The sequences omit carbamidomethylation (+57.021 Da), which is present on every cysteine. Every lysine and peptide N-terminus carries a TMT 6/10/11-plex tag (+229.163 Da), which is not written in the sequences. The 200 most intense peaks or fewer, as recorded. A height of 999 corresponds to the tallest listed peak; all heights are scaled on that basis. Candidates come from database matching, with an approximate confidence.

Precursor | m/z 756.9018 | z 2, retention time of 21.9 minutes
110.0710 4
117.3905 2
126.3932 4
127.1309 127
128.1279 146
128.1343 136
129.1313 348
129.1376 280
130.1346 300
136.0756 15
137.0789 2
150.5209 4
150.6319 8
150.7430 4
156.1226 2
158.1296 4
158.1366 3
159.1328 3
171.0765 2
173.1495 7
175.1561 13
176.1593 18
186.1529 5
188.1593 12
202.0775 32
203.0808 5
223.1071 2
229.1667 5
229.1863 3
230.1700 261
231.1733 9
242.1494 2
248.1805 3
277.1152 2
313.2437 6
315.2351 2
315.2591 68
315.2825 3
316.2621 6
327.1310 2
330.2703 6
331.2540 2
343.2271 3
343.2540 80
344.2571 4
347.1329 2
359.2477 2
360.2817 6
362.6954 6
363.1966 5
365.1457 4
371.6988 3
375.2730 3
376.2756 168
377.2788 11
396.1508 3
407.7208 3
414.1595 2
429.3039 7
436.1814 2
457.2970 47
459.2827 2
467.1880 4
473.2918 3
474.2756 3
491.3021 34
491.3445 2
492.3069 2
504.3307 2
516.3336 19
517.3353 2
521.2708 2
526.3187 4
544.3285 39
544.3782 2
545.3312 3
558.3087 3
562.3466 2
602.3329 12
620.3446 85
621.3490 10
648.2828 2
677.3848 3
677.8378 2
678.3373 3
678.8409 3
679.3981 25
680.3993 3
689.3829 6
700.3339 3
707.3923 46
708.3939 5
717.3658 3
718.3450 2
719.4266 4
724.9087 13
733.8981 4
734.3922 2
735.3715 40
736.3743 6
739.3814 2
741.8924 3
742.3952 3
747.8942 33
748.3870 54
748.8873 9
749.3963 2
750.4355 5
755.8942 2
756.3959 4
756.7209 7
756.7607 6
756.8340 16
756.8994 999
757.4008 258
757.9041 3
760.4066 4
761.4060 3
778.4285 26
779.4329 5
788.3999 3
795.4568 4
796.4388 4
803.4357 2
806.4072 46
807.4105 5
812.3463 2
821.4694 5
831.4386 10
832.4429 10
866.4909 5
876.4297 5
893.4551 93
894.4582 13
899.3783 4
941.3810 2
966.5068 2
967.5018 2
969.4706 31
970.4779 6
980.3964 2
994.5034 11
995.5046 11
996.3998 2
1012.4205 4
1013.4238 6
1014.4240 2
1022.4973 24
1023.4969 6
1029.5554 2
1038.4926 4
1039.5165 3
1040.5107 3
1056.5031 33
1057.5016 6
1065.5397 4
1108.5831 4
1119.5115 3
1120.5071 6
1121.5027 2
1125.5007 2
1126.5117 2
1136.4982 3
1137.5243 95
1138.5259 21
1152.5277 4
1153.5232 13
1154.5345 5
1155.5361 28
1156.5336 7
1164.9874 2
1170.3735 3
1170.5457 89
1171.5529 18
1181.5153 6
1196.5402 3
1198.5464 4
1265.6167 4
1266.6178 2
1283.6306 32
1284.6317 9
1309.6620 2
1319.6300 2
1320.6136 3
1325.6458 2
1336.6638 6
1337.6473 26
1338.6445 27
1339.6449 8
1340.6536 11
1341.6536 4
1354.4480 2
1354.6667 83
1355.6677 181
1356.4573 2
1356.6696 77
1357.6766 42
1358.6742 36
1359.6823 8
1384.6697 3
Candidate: INSYADEDK (0.99)
Formula: C60[13C]8H107N13[15N]2O23 | Matched intensity: 81% | Protein: Signal peptide peptidase SppA (sppA, A0A411DK62) | Measured neutral mass: 1511.789 Da
Matched peaks:
m/z 127.1309: reporter ion
m/z 128.1279: reporter ion
m/z 128.1343: reporter ion
m/z 129.1313: reporter ion
m/z 129.1376: reporter ion
m/z 130.1346: reporter ion
m/z 136.0756: immonium Y
m/z 137.0789: immonium Y M+1
m/z 230.1700: whole tag
m/z 231.1733: whole tag M+1
m/z 315.2591: a(1)
m/z 316.2621: a(1) M+1
m/z 343.2540: b(1)
m/z 344.2571: b(1) M+1
m/z 347.1329: NSY-H2O internal
m/z 359.2477: y(1)-NH3
m/z 365.1457: NSY internal
m/z 376.2756: y(1)
m/z 377.2788: y(1) M+1
m/z 429.3039: a(2)
m/z 436.1814: NSYA internal
m/z 457.2970: b(2)
m/z 473.2918: y(2)-H2O
m/z 474.2756: y(2)-NH3
m/z 491.3021: y(2)
m/z 492.3069: y(2) M+1
m/z 516.3336: a(3)
m/z 517.3353: a(3) M+1
m/z 526.3187: b(3)-H2O
m/z 544.3285: b(3)
m/z 545.3312: b(3) M+1
m/z 602.3329: y(3)-H2O
m/z 620.3446: y(3)
m/z 621.3490: y(3) M+1
m/z 679.3981: a(4)
m/z 680.3993: a(4) M+1
m/z 689.3829: b(4)-H2O
m/z 707.3923: b(4)
m/z 708.3939: b(4) M+1
m/z 717.3658: y(4)-H2O
m/z 718.3450: y(4)-NH3
m/z 735.3715: y(4)
m/z 736.3743: y(4) M+1
m/z 747.8942: prec-H2O++
m/z 748.3870: prec-NH3++
m/z 748.8873: prec-NH3++ M+1
m/z 750.4355: a(5)
m/z 756.8994: prec++
m/z 757.4008: prec++ M+1
m/z 757.9041: prec++ M+2
m/z 778.4285: b(5)
m/z 779.4329: b(5) M+1
m/z 788.3999: y(5)-H2O
m/z 806.4072: y(5)
m/z 807.4105: y(5) M+1
m/z 876.4297: b(6)-NH3
m/z 893.4551: b(6)
m/z 894.4582: b(6) M+1
m/z 969.4706: y(6)
m/z 970.4779: y(6) M+1
m/z 994.5034: a(7)
m/z 995.5046: a(7) M+1
m/z 1022.4973: b(7)
m/z 1023.4969: b(7) M+1
m/z 1038.4926: y(7)-H2O
m/z 1056.5031: y(7)
m/z 1057.5016: y(7) M+1
m/z 1119.5115: b(8)-H2O
m/z 1120.5071: b(8)-NH3
m/z 1121.5027: b(8)-NH3 M+1
m/z 1137.5243: b(8)
m/z 1138.5259: b(8) M+1
m/z 1152.5277: y(8)-H2O
m/z 1153.5232: y(8)-NH3
m/z 1154.5345: y(8)-NH3 M+1
m/z 1170.5457: y(8)
m/z 1171.5529: y(8) M+1

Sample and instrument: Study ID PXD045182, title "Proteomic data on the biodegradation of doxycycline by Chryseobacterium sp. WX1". The origin of the sample is Chryseobacterium sp. P567. Protease used: trypsin. Instrument: Orbitrap Exploris 480; fragmentation: HCD.